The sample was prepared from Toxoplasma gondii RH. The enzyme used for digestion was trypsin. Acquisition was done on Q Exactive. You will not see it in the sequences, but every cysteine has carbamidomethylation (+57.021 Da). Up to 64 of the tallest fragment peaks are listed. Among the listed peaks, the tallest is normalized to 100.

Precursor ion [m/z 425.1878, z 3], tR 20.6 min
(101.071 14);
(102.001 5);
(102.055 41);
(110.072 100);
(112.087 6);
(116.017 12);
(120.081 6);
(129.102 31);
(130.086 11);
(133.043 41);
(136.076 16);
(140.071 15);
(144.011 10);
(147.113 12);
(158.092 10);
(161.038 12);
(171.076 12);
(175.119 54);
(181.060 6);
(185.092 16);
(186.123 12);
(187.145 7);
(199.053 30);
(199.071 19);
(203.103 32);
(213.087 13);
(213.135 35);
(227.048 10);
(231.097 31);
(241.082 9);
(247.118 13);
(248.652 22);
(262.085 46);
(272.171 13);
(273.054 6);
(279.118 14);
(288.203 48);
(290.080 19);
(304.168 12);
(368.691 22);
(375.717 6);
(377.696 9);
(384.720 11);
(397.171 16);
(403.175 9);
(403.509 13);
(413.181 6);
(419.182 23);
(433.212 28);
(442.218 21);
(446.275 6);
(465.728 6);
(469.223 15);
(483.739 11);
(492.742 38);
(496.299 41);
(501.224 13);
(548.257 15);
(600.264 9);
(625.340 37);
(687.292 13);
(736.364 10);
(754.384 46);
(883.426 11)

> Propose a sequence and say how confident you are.
1. CETEEEAHLR	0.99

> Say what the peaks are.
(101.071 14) n/a;
(102.001 5) n/a;
(102.055 41) immonium E;
(110.072 100) immonium H;
(112.087 6) immonium R-NH3;
(116.017 12) n/a;
(120.081 6) n/a;
(129.102 31) n/a;
(130.086 11) n/a;
(133.043 41) a1;
(136.076 16) n/a;
(140.071 15) n/a;
(144.011 10) n/a;
(147.113 12) n/a;
(158.092 10) y1-NH3;
(161.038 12) n/a;
(171.076 12) n/a;
(175.119 54) y1;
(181.060 6) n/a;
(185.092 16) n/a;
(186.123 12) n/a;
(187.145 7) n/a;
(199.053 30) n/a;
(199.071 19) n/a;
(203.103 32) int(ET-CO);
(213.087 13) int(ET-H2O);
(213.135 35) y3++;
(227.048 10) n/a;
(231.097 31) int(ET);
(241.082 9) n/a;
(247.118 13) n/a;
(248.652 22) y4++;
(262.085 46) a2;
(272.171 13) n/a;
(273.054 6) n/a;
(279.118 14) n/a;
(288.203 48) y2;
(290.080 19) b2;
(304.168 12) y5-H2O++;
(368.691 22) y6-H2O++;
(375.717 6) n/a;
(377.696 9) y6++;
(384.720 11) n/a;
(397.171 16) n/a;
(403.175 9) n/a;
(403.509 13) n/a;
(413.181 6) n/a;
(419.182 23) precursor-H2O+++;
(433.212 28) y7-H2O++;
(442.218 21) y7++;
(446.275 6) n/a;
(465.728 6) n/a;
(469.223 15) n/a;
(483.739 11) y8-H2O++;
(492.742 38) y8++;
(496.299 41) y4;
(501.224 13) n/a;
(548.257 15) y9-H2O++;
(600.264 9) n/a;
(625.340 37) y5;
(687.292 13) n/a;
(736.364 10) n/a;
(754.384 46) y6;
(883.426 11) y7

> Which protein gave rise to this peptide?
Hydrolase, NUDIX family protein (BN1205_084200, B9PTF5), residues 202 to 211.